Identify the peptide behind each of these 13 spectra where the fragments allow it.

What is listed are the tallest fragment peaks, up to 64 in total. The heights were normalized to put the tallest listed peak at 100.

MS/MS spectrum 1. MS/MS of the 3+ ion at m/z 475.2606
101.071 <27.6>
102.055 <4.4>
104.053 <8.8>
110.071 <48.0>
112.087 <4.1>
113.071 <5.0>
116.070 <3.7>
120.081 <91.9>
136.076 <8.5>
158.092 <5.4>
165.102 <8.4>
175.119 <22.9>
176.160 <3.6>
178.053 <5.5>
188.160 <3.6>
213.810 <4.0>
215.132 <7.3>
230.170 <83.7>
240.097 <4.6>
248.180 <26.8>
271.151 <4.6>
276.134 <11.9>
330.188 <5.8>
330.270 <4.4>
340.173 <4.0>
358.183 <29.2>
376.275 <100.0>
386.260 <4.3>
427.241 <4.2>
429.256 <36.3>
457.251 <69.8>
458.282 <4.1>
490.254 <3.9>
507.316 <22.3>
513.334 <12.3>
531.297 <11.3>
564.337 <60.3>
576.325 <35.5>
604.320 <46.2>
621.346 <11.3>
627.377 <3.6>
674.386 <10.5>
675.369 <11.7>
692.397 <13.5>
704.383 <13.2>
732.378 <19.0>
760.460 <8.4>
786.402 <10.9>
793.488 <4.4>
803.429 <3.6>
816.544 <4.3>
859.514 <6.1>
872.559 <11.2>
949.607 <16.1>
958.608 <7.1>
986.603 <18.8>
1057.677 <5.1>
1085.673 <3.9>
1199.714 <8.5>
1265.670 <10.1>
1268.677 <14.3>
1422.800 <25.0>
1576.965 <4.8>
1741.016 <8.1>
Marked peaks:
376.275,y1
507.316,y2
564.337,y3
692.397,y4
271.151,b2
358.183,b3
457.251,b4
604.320,b5
732.378,b6
674.386,y4-H2O
675.369,y4-NH3
803.429,y5-NH3
340.173,b3-H2O
330.188,a3
429.256,a4
576.325,a5
704.383,a6
276.134,internal-FQ
101.071,imm Q
104.053,imm M
112.087,imm R-NH3
120.081,imm F
230.170,intact tag
Best match: RNSVFQQGMK(tmt) (99%)
Molecular formula: C58[13C]4H103N18[15N]O17S | Theoretical neutral mass: 1422.7605 Da | Backbone bonds with an ion: 8 of 9

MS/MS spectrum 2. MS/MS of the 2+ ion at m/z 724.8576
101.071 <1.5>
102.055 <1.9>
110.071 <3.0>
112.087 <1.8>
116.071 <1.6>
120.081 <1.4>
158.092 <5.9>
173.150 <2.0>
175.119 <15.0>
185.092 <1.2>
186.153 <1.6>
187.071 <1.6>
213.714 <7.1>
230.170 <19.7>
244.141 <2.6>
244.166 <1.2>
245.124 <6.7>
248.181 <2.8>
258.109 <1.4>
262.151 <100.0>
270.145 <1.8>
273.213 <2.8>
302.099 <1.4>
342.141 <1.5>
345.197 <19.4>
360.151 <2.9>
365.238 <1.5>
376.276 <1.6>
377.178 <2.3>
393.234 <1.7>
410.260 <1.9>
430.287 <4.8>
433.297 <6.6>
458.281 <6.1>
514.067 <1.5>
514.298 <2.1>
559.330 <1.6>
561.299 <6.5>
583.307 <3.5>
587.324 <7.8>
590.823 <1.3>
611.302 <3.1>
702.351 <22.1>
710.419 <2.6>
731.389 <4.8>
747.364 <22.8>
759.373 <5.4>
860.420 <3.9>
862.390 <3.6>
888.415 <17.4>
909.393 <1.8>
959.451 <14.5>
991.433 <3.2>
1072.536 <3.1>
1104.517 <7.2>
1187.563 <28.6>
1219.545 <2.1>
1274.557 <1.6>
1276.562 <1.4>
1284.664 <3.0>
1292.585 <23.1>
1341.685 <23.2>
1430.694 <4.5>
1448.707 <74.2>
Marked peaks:
175.119,y1
262.151,y2
377.178,y3
561.299,y5
747.364,y7
862.390,y8
991.433,y9
1104.517,y10
345.197,b1
458.281,b2
587.324,b3
702.351,b4
759.373,b5
888.415,b6
959.451,b7
1072.536,b8
1187.563,b9
158.092,y1-NH3
244.141,y2-H2O
245.124,y2-NH3
360.151,y3-NH3
430.287,a2
559.330,a3
860.420,a6
1448.707,p
187.071,internal-GE
258.109,internal-GEA
302.099,internal-EDG
102.055,imm E
112.087,imm R-NH3
230.170,intact tag
Best match: (tmt)-DIEDGEAIDSR (99%)
Molecular formula: C56[13C]4H98N15[15N]O25 | Theoretical neutral mass: 1447.6994 Da | Backbone bonds with an ion: 10 of 10 | Peptide ends: one end was not made by the enzyme

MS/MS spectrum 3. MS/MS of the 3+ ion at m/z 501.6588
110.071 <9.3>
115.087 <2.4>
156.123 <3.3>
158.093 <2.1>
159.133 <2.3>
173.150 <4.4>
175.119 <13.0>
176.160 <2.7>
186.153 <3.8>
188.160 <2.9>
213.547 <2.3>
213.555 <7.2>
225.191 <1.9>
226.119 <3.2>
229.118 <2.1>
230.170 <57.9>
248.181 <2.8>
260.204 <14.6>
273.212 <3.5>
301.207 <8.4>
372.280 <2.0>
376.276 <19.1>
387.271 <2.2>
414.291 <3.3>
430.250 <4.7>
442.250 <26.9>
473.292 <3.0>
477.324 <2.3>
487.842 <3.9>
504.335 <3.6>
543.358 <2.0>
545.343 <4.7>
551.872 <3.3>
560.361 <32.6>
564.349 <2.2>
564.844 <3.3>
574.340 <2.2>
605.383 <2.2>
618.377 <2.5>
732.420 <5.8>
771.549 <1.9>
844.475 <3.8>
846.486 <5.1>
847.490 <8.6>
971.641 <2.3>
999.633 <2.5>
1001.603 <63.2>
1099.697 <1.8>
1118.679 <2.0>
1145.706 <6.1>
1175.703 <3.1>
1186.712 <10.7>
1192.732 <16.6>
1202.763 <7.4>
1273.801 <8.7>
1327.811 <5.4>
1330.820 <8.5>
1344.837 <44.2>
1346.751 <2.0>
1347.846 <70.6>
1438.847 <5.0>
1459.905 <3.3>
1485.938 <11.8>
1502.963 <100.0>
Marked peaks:
376.276,y1
504.335,y2
618.377,y3
732.420,y4
545.343,y5^2
1202.763,y6
301.207,b1
414.291,b2
771.549,b3
999.633,b5
564.349,b6^2
273.212,a1
971.641,a5
1502.963,p
230.170,intact tag
Best match: (tmt)-ALK(tmt)NNQK(tmt) (90%)
Molecular formula: C58[13C]12H122N15[15N]3O17 | Theoretical neutral mass: 1501.9549 Da | Backbone bonds with an ion: 6 of 6 | Peptide ends: one end was not made by the enzyme

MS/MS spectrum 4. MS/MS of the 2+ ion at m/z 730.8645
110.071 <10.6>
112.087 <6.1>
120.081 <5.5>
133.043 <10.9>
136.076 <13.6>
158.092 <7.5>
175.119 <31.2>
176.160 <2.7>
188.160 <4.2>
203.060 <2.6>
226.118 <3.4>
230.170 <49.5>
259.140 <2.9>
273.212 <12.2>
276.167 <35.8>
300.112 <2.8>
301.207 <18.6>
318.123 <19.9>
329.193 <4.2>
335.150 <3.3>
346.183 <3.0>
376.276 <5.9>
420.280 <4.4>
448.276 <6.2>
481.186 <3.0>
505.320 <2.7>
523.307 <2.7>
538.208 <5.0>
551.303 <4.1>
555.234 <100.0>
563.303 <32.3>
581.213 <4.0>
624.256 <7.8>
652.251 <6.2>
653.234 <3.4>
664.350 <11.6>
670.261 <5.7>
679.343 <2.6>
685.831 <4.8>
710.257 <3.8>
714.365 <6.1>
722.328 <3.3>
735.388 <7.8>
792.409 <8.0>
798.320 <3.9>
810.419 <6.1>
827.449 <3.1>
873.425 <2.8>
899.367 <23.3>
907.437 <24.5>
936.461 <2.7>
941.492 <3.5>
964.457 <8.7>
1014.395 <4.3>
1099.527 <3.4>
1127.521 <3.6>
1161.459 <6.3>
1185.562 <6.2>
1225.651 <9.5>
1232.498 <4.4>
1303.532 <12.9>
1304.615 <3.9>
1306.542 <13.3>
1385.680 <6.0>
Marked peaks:
175.119,y1
276.167,y2
551.303,b3
714.365,b4
827.449,b5
941.492,b6
1185.562,b8
158.092,y1-NH3
259.140,y2-NH3
523.307,a3
112.087,imm R-NH3
136.076,imm Y
230.170,intact tag
Best match: (tmt)-TGYYLNEDTR (99%)
Molecular formula: C61[13C]4H98N15[15N]O22 | Theoretical neutral mass: 1459.7146 Da | Backbone bonds with an ion: 6 of 9 | Peptide ends: one end was not made by the enzyme

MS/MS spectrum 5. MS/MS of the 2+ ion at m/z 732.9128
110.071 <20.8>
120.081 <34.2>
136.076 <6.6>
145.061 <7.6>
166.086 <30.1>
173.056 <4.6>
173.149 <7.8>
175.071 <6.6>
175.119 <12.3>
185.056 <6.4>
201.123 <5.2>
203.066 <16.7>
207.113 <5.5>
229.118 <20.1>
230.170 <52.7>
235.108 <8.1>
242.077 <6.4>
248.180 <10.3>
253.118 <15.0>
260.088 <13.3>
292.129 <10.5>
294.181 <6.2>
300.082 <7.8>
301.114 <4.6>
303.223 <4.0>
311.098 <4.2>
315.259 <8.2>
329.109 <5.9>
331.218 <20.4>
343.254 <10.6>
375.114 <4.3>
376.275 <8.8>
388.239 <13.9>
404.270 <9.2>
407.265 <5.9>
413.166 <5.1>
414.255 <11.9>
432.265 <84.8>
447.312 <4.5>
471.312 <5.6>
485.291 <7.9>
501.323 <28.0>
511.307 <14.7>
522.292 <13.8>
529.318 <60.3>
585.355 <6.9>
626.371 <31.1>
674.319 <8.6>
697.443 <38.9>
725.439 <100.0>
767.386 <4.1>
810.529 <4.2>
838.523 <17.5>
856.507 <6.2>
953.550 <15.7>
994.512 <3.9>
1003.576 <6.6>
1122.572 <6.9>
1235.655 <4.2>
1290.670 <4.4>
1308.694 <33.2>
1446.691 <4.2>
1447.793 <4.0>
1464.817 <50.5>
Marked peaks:
175.119,y1
767.386,y7
994.512,y9
1122.572,y10
343.254,b1
471.312,b2
585.355,b3
856.507,b6
1003.576,b7
315.259,a1
1464.817,p
120.081,imm F
230.170,intact tag
Best match: (tmt)-LQNITGFMVGR (90%)
Molecular formula: C62[13C]4H110N17[15N]O17S | Theoretical neutral mass: 1463.8122 Da | Backbone bonds with an ion: 7 of 10 | Peptide ends: one end was not made by the enzyme

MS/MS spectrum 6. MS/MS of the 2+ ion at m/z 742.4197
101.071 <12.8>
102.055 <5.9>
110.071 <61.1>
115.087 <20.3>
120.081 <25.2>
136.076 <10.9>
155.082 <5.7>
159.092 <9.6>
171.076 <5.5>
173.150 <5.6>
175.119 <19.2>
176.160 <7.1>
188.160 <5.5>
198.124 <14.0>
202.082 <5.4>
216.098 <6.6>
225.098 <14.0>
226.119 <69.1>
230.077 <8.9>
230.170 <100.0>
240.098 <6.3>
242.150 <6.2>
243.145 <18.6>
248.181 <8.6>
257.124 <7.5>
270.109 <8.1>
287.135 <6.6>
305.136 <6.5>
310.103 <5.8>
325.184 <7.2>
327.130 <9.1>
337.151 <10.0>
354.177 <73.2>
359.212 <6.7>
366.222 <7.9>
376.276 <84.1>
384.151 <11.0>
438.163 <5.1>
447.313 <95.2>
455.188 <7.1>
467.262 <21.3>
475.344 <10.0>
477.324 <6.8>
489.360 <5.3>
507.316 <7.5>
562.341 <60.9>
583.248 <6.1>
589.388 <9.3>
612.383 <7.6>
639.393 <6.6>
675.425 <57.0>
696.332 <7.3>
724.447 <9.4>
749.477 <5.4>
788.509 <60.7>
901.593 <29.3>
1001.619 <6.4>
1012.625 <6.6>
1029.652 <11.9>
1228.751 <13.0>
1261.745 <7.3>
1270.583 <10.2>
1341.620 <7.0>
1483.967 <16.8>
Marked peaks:
376.276,y1
447.313,y2
562.341,y3
675.425,y4
788.509,y5
901.593,y6
1029.652,y7
230.077,b2
327.130,b3
455.188,b4
583.248,b5
696.332,b6
1012.625,y7-NH3
310.103,b3-NH3
438.163,b4-NH3
202.082,a2
354.177,internal-PQQ
467.262,internal-PQQL
101.071,imm Q
230.170,intact tag
Best match: NDPQQLLLDAK(tmt) (99%)
Molecular formula: C62[13C]4H111N16[15N]O21 | Theoretical neutral mass: 1482.8245 Da | Backbone bonds with an ion: 9 of 10

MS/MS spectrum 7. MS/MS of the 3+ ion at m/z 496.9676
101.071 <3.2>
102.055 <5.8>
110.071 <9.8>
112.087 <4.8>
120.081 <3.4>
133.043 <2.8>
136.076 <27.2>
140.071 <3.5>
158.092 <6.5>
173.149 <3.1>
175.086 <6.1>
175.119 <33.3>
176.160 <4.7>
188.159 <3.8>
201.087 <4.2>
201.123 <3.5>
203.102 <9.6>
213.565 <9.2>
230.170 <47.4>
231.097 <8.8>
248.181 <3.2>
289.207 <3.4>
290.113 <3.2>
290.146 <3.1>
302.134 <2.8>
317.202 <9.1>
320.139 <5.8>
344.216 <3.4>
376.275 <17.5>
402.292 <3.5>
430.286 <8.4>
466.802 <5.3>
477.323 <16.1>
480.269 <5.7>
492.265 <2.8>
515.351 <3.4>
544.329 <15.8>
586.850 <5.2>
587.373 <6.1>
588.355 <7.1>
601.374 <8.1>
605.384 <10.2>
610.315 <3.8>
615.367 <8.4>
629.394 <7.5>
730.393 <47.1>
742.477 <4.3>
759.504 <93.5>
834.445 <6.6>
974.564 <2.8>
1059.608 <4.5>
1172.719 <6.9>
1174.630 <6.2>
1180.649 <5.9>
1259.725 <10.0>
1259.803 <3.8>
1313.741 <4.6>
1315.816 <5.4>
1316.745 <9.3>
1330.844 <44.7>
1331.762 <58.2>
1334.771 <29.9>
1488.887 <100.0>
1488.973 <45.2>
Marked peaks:
175.119,y1
759.504,y4
1059.608,y7
586.850,y8^2
317.202,b1
430.286,b2
544.329,b3
615.367,b4
730.393,b5
158.092,y1-NH3
515.351,y2-NH3
629.394,y3-NH3
742.477,y4-NH3
289.207,a1
402.292,a2
587.373,a4
1488.887,p
112.087,imm R-NH3
230.170,intact tag
Best match: (tmt)-SLNADINK(tmt)R (99%)
Molecular formula: C58[13C]8H115N17[15N]2O19 | Theoretical neutral mass: 1487.8826 Da | Backbone bonds with an ion: 6 of 8 | Peptide ends: one end was not made by the enzyme

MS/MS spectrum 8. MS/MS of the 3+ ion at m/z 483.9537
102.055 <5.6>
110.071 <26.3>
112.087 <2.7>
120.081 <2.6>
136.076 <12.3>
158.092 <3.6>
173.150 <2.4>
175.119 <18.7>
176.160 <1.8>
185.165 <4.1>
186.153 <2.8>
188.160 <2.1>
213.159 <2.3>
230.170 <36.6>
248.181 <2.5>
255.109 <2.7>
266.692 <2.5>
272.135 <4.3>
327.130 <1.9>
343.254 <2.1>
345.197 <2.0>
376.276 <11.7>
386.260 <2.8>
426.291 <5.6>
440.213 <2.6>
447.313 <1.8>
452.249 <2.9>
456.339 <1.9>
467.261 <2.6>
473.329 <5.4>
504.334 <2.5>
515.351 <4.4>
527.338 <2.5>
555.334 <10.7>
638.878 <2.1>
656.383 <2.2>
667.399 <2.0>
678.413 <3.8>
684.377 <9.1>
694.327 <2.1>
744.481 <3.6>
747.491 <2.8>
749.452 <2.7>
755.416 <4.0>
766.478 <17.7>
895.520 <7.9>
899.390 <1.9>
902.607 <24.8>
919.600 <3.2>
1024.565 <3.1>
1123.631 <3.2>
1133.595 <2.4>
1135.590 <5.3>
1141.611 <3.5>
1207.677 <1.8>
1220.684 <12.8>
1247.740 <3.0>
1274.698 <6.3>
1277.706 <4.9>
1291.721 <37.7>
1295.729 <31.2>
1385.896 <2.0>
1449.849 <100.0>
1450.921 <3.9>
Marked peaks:
175.119,y1
266.692,y2^2
766.478,y4
895.520,y5
1024.565,y6
1123.631,y7
426.291,b2
555.334,b3
684.377,b4
755.416,b5
158.092,y1-NH3
515.351,y2-NH3
678.413,y3-NH3
749.452,y4-NH3
527.338,a3
656.383,a4
1449.849,p
102.055,imm E
112.087,imm R-NH3
136.076,imm Y
230.170,intact tag
Best match: (tmt)-PVEEAYK(tmt)R (99%)
Molecular formula: C60[13C]8H110N14[15N]2O18 | Theoretical neutral mass: 1448.8393 Da | Backbone bonds with an ion: 7 of 7 | Peptide ends: one end was not made by the enzyme

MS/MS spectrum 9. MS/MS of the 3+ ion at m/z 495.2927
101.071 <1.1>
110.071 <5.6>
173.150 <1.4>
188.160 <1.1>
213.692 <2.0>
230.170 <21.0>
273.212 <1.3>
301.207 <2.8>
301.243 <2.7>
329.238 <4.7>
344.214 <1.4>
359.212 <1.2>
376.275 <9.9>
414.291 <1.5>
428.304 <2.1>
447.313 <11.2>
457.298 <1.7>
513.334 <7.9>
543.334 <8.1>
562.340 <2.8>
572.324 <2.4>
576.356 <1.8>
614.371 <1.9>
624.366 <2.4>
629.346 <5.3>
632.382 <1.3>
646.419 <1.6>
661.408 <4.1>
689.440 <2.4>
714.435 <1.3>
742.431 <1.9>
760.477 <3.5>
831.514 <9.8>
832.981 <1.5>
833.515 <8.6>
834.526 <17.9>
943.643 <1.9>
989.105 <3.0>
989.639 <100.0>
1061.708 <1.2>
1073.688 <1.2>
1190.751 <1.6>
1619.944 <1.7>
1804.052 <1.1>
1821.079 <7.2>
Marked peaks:
376.275,y1
513.334,y2
344.214,b1
457.298,b2
572.324,b3
629.346,b4
742.431,b5
624.366,y3-NH3
714.435,a5
101.071,imm Q
110.071,imm H
230.170,intact tag
Best match: (tmt)-NIN(deam)GITQHK(tmt) (90%)
Molecular formula: C59[13C]8H112N16[15N]2O19 | Theoretical neutral mass: 1482.8560 Da | Backbone bonds with an ion: 7 of 8

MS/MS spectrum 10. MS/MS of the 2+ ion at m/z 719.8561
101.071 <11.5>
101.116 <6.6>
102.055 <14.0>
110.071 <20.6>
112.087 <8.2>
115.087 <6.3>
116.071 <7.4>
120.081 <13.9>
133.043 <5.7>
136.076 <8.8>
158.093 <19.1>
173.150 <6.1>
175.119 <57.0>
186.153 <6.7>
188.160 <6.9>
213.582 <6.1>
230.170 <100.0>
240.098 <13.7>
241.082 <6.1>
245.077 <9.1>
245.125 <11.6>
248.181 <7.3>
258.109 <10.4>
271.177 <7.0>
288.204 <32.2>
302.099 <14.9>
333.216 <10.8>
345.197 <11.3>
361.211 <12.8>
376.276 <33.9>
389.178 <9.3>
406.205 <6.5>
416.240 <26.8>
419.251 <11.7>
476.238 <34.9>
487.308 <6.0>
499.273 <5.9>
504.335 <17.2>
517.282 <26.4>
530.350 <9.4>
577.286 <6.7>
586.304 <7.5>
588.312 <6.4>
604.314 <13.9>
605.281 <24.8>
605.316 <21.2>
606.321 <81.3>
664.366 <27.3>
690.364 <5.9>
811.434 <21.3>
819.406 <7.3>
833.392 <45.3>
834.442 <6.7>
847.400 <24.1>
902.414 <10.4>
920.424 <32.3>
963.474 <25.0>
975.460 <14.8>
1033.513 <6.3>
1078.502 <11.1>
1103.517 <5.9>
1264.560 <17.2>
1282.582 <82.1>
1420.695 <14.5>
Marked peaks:
175.119,y1
406.205,y4
606.321,y6
963.474,y9
1078.502,y10
361.211,b1
476.238,b2
605.281,b3
833.392,b5
920.424,b6
1033.513,b7
158.093,y1-NH3
245.125,y2-NH3
389.178,y4-NH3
588.312,y6-H2O
902.414,b6-H2O
333.216,a1
577.286,a3
102.055,imm E
112.087,imm R-NH3
230.170,intact tag
Best match: (tmt)-MDEIDSIGSSR (99%)
Molecular formula: C55[13C]4H100N15[15N]O23S | Theoretical neutral mass: 1437.6972 Da | Backbone bonds with an ion: 7 of 10 | Peptide ends: one end was not made by the enzyme

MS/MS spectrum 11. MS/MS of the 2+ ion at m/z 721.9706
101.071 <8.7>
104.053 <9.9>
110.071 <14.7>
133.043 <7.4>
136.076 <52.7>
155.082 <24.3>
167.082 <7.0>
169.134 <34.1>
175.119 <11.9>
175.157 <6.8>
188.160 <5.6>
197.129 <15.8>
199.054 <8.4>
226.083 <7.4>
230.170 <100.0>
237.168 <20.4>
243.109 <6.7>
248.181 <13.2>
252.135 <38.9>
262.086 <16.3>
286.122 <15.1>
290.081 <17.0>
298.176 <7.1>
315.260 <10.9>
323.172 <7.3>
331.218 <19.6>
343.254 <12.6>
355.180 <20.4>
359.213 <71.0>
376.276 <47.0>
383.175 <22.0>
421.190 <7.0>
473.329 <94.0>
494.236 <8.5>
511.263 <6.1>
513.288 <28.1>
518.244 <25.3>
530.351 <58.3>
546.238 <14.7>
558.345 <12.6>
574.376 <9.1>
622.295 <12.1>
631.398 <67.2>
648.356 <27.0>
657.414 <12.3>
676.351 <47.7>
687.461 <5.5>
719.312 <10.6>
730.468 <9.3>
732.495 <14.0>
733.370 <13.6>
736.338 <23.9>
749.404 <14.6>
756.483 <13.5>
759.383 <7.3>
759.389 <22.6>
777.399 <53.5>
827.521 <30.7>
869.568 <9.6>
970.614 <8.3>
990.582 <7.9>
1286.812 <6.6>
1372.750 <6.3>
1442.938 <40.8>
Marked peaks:
376.276,y1
473.329,y2
574.376,y3
687.461,y4
343.254,b1
558.345,b3
657.414,b4
756.483,b5
869.568,b6
970.614,b7
315.260,a1
530.351,a3
1442.938,p
101.071,imm Q
230.170,intact tag
Best match: (tmt)-ISQVVLTPK(tmt) (99%)
Molecular formula: C61[13C]8H121N13[15N]2O17 | Theoretical neutral mass: 1441.9274 Da | Backbone bonds with an ion: 7 of 8 | Peptide ends: one end was not made by the enzyme

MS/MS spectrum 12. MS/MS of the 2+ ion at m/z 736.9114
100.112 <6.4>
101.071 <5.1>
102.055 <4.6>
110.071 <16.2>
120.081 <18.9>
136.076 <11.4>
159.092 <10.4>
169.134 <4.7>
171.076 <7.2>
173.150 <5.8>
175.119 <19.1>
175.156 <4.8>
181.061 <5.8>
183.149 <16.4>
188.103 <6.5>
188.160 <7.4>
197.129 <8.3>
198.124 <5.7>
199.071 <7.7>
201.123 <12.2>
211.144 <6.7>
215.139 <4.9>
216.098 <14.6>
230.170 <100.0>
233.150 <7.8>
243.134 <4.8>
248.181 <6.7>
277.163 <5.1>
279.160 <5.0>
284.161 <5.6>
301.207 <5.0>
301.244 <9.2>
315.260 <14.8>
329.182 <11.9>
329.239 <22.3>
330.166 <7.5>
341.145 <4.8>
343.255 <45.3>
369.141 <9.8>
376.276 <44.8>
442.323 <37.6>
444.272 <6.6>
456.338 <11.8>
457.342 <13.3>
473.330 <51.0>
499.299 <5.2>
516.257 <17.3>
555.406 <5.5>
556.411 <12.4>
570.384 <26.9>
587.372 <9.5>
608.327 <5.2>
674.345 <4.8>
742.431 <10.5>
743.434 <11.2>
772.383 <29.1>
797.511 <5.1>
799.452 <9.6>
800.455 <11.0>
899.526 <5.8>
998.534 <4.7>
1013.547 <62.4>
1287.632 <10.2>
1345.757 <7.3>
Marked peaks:
233.150,y2
329.239,b1
442.323,b2
570.384,b3
742.431,b5
799.452,b6
1013.547,b8
215.139,y2-H2O
329.182,y3-H2O
330.166,y3-NH3
301.244,a1
101.071,imm Q
230.170,intact tag
Best match: (tmt)-VIQGDGVDINTL (99%)
Molecular formula: C61[13C]4H110N15[15N]O22 | Theoretical neutral mass: 1471.8085 Da | Backbone bonds with an ion: 7 of 11 | Peptide ends: one end was not made by the enzyme

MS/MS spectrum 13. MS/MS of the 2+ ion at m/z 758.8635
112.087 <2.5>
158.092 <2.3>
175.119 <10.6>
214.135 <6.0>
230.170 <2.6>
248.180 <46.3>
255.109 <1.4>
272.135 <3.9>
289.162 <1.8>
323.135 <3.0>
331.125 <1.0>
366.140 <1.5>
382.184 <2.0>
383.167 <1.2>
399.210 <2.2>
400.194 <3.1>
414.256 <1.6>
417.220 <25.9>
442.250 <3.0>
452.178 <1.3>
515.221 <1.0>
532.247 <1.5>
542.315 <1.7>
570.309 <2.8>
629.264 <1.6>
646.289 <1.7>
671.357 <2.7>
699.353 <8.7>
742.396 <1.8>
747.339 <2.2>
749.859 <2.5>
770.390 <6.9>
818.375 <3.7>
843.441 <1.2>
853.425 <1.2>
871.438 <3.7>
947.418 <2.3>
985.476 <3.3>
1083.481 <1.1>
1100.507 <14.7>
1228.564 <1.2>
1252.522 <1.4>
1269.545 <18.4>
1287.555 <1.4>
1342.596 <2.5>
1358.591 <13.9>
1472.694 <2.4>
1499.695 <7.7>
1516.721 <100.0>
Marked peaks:
175.119,y1
289.162,y2
417.220,y3
532.247,y4
646.289,y5
747.339,y6
818.375,y7
947.418,y8
442.250,b2
570.309,b3
699.353,b4
770.390,b5
871.438,b6
985.476,b7
1100.507,b8
1228.564,b9
1342.596,b10
158.092,y1-NH3
272.135,y2-NH3
399.210,y3-H2O
400.194,y3-NH3
515.221,y4-NH3
629.264,y5-NH3
853.425,b6-H2O
1083.481,b8-NH3
414.256,a2
542.315,a3
671.357,a4
742.396,a5
843.441,a6
749.859,p-H2O^2
1516.721,p
331.125,internal-TND
112.087,imm R-NH3
230.170,intact tag
Best match: (tmt)-Q(-nh3)TQEATNDQNR (65%) or (tmt)-QTQ(-nh3)EATNDQNR (10%)

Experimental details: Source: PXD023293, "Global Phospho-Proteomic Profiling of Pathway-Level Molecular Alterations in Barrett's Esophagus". The sample material stems from Homo sapiens. Digestion was done with trypsin. Tandem mass spectra were obtained on Q Exactive HF-X. Where isotope peaks gave a fragment's charge, it was converted to its singly charged m/z.